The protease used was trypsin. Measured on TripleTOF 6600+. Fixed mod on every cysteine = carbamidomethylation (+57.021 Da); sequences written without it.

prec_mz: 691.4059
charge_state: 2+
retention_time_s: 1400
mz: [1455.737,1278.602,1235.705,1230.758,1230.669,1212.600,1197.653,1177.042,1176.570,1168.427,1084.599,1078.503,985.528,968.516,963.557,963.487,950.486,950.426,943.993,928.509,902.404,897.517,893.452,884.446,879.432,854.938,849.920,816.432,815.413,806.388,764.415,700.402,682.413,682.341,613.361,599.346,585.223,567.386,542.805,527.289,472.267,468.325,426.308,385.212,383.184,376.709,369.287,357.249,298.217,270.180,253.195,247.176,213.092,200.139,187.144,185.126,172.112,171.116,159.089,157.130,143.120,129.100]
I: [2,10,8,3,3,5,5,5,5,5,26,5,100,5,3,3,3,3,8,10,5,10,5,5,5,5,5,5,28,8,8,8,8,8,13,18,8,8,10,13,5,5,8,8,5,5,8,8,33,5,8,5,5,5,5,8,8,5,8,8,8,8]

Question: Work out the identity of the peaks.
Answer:
* 357.249 = y3 +PIK
* 613.361 = y6 +GAQ
* 700.402 = y7 +S
* 815.413 = y8 +D
* 928.509 = y9 +L
* 985.528 = y10 +G
* 1084.599 = y11 +V
* 542.805 = y11²⁺
* 599.346 = y12²⁺ +I
* 185.126 = b2 +LA
* 298.217 = b3 +I
* 567.386 = b6 +VGL
* 682.413 = b7 +D
* 897.517 = b10 +SGA
* 1235.705 = b13 +QPI
* 968.516 = y10-NH3
* 270.180 = internal IVG

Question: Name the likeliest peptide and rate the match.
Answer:
  LAIVGLDSGAQPIK (99%)